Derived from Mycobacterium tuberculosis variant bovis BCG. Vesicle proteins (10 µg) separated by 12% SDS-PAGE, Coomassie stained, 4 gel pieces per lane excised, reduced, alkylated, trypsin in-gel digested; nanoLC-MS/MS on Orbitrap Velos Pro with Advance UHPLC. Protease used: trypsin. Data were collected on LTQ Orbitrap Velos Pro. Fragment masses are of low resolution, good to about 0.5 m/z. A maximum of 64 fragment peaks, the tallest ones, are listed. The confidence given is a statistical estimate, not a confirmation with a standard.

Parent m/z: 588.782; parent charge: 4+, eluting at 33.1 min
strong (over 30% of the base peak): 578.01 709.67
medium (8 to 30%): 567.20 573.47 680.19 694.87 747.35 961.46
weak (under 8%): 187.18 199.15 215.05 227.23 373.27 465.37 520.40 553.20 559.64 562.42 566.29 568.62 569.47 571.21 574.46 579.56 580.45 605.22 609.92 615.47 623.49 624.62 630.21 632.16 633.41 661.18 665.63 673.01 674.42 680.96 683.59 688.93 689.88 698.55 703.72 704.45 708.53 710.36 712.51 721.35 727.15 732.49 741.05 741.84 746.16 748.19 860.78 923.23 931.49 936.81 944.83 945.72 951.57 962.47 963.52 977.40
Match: IITHPNFNGNTLDNDIM(ox)LIK with an iron(III) ion in place of three protons (+52.911 Da) (unlocalised) - probable, 90%
Protein: Trypsin (P00761); Position in protein: 78-97; Taxon: Sus scrofa
What each peak is:
y(3) +LIK 373.27
y(4) +M(ox) 520.40
y(5) +I 633.41
y(11)²⁺ 680.19
y(12)²⁺ +G 708.53
y(18)³⁺ 709.67
y(19)³⁺ +I 747.35
b(2) +II 227.23
b(4) +TH 465.37
b(5) +P 562.42
a(2) 199.15